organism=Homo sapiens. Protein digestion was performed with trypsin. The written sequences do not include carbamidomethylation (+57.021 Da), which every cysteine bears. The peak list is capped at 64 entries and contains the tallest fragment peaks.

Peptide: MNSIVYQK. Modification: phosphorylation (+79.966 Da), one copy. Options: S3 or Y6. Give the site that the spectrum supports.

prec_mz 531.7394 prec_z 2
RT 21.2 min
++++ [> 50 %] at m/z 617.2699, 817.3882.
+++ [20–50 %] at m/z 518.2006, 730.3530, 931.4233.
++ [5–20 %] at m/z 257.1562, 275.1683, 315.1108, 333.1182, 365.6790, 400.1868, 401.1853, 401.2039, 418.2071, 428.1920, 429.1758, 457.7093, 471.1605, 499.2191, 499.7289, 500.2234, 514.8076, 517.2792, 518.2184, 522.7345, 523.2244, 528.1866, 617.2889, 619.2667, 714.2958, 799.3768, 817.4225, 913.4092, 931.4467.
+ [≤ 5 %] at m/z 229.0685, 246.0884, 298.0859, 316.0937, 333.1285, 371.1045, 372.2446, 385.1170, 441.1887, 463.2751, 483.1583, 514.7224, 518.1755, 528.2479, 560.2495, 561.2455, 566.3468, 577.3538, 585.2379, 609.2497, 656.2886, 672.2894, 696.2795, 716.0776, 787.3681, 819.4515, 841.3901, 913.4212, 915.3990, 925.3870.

Modification at Y6 explains y3 at 518.2006, y4 at 617.2699 and y5 at 730.3530; modification at S3 does not. Y6 carries the modification: MNSIVY(ph)QK.

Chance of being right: 99%
Peak annotations: 817.39: y6, 617.27: y4, 518.20: y3, 931.42: y7, 730.35: y5, 315.11: b3-H2O, 333.12: b3, 522.73: precursor-H2O²⁺, 428.19: b4-H2O, 799.38: y6-H2O, 523.22: precursor-NH3²⁺, 429.18: b4-NH3, 400.19: y6-H2O²⁺, 457.71: y7-NH3²⁺, 365.68: y5²⁺, 275.17: y2, 471.16: VY(ph)Q internal, 229.07: b2-NH3, 316.09: b3-NH3, 246.09: b2, 528.25: b5-NH3, 913.42: y7-H2O